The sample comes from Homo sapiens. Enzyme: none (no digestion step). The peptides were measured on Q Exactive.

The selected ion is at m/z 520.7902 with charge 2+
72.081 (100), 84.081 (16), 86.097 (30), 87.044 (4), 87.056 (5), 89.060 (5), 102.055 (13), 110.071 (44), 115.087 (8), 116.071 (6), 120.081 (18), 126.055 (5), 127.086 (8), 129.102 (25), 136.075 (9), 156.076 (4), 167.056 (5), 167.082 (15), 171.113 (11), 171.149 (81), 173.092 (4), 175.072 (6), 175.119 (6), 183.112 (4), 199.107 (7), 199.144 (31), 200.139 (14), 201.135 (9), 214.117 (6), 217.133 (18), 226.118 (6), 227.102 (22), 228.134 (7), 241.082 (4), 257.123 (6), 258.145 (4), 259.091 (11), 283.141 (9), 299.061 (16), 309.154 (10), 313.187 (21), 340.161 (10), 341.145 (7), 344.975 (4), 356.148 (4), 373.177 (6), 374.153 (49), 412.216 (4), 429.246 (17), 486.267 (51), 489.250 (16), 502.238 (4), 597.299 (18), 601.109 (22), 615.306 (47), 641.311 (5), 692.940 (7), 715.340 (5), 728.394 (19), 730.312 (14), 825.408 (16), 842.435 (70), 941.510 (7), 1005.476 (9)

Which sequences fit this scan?
VVNIEGPGQK
Probability correct: 99%

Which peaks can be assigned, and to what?
72.081 is V immonium, 84.081 is K-NH3 immonium, 86.097 is L/I immonium, 87.056 is N immonium, 102.055 is E immonium, 129.102 is y1-H2O, 171.149 is a2, 199.144 is b2, 200.139 is NI-CO internal, 214.117 is VN internal, 228.134 is NI internal, 258.145 is y2-NH3, 283.141 is PGQ internal, 313.187 is b3, 340.161 is GPGQ internal, 341.145 is EGPG internal, 412.216 is y4-NH3, 429.246 is y4, 486.267 is y5, 597.299 is y6-H2O, 615.306 is y6, 728.394 is y7, 825.408 is y8-NH3, 842.435 is y8, 941.510 is y9

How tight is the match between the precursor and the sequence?
The error is -0.3 ppm relative to the theoretical m/z of 520.7904.

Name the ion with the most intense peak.
The ion V immonium accounts for m/z 72.081: the immonium ion of valine.